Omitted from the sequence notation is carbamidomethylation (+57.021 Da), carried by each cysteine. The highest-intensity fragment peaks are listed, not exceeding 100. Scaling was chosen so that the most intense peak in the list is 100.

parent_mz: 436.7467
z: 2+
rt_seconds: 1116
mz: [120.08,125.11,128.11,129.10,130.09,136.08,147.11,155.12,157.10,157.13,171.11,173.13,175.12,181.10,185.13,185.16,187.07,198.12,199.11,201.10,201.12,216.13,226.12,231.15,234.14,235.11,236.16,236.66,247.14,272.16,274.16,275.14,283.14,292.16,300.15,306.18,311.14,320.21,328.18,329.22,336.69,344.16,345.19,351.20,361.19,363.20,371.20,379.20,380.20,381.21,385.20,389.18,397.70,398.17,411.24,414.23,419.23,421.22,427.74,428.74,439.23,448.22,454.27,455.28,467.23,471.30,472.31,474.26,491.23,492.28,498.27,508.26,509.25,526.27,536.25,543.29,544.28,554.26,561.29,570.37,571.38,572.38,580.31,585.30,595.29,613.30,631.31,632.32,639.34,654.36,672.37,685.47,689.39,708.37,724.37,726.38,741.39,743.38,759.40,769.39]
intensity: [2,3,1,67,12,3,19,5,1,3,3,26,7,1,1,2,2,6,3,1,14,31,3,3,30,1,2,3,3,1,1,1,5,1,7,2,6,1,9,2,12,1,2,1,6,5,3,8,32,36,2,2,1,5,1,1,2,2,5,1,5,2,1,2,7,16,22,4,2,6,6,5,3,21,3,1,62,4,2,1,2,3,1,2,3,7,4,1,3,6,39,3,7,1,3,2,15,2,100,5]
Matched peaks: y1 +K = 147.11, y2 +S = 234.14, y3 +F = 381.21, y4 +Y = 544.28, y5 +K = 672.37, y5^2 = 336.69, y6 +S = 759.40, y6^2 = 380.20, b2 +LS = 201.12, b3 +K = 329.22, b4 +Y = 492.28, b5 +F = 639.34, b6 +S = 726.38, y1-18 = 129.10, y1-17 = 130.09, y2-18 = 216.13, y3-18 = 363.20, y4-18 = 526.27, y5-18 = 654.36, y5-17^2 = 328.18, y6-18 = 741.39, y6-18^2 = 371.20, b6-18 = 708.37, a2 = 173.13, precursor-18^2 = 427.74, int(FS) = 235.11, int(YF-28) = 283.14, int(KY) = 292.16, int(YF) = 311.14, int(SKY-18) = 361.19, int(SKY) = 379.20, int(YFS) = 398.17, int(KYF) = 439.23, imm F = 120.08, imm Y = 136.08
Peptide call: LSKYFSK, 99%
Mods: none | Elemental formula: C42H65N9O11 | Calculated mass: 871.4804 Da | Error: -1.7 ppm | Share of listed intensity explained: 74% | Residues the ladder does not order: none

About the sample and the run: The sample: run type: standard. Note that fragmentation was by HCD. Sample: chemically synthesised peptides.